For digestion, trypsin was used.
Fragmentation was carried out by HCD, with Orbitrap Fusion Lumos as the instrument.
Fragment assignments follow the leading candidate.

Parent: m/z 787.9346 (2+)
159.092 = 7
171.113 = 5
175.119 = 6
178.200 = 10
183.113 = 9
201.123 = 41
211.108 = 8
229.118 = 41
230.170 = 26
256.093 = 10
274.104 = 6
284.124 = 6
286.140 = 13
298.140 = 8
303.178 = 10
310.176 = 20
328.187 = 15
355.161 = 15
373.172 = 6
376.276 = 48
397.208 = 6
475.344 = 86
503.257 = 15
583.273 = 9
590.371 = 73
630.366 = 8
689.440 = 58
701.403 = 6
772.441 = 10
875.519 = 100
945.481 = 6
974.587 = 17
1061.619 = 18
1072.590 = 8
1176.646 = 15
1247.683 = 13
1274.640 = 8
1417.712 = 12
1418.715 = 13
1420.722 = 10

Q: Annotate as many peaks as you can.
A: 376.276: y1, 475.344: y2, 590.371: y3, 689.440: y4, 875.519: y5, 974.587: y6, 1061.619: y7, 1176.646: y8, 1247.683: y9, 229.118: b2, 328.187: b3, 211.108: b2-H2O, 310.176: b3-H2O, 583.273: b6-H2O, 201.123: a2, 171.113: int. VA, 256.093: int. ADS-H2O, 274.104: int. ADS, 286.140: int. VAD, 373.172: int. VADS, 159.092: imm(W), 230.170: whole tag

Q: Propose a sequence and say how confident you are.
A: EVVADSVWVDVK[TMT6plex] [almost certain]

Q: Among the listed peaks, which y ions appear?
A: y1, y2, y3, y4, y5, y6, y7, y8 and y9.